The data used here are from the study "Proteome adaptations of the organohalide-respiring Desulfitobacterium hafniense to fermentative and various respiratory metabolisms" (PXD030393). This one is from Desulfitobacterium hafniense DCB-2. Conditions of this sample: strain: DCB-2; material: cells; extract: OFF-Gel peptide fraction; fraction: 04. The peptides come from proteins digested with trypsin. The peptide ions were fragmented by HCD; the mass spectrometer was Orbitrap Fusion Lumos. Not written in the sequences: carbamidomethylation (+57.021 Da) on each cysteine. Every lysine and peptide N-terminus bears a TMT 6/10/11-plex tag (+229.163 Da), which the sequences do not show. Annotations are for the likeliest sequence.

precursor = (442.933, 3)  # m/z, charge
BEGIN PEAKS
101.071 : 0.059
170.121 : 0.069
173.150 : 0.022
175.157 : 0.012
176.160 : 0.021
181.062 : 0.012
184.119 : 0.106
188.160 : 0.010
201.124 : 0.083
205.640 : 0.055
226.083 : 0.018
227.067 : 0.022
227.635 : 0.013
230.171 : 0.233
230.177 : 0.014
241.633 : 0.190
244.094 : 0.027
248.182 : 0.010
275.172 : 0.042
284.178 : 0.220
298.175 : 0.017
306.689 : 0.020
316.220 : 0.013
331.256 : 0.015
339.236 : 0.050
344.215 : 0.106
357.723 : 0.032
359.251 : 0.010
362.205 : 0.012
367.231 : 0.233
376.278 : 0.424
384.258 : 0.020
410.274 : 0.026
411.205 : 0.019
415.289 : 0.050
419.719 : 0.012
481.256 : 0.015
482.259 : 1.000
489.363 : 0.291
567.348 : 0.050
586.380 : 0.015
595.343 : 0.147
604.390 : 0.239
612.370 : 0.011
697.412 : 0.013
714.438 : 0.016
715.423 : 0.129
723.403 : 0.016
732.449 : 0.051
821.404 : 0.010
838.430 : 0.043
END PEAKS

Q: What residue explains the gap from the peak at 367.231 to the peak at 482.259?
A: That is a gap of 115.028, so it matches aspartate (D) (residue mass 115.027).

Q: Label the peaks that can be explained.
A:
| m/z | ion |
|---|---|
| 101.071 | immonium Q |
| 184.119 | b1++ |
| 230.171 | tag ion |
| 241.633 | b2++ |
| 244.094 | int QD |
| 298.175 | b3++ |
| 339.236 | a1+ |
| 357.723 | y4-H2O++ |
| 359.251 | y1-NH3+ |
| 362.205 | b4++ |
| 367.231 | b1+ |
| 376.278 | y1+ |
| 411.205 | b5-NH3++ |
| 419.719 | b5++ |
| 482.259 | b2+ |
| 489.363 | y2+ |
| 567.348 | a3+ |
| 586.380 | y3-H2O+ |
| 595.343 | b3+ |
| 604.390 | y3+ |
| 714.438 | y4-H2O+ |
| 715.423 | y4-NH3+ |
| 723.403 | b4+ |
| 732.449 | y4+ |
| 821.404 | b5-NH3+ |
| 838.430 | b5+ |

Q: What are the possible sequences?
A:
1) HDIQDLK | fairly confident
2) HDLQDLK | doubtful
The sequence fits with Ile and with Leu.

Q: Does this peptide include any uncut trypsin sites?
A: Zero missed sites.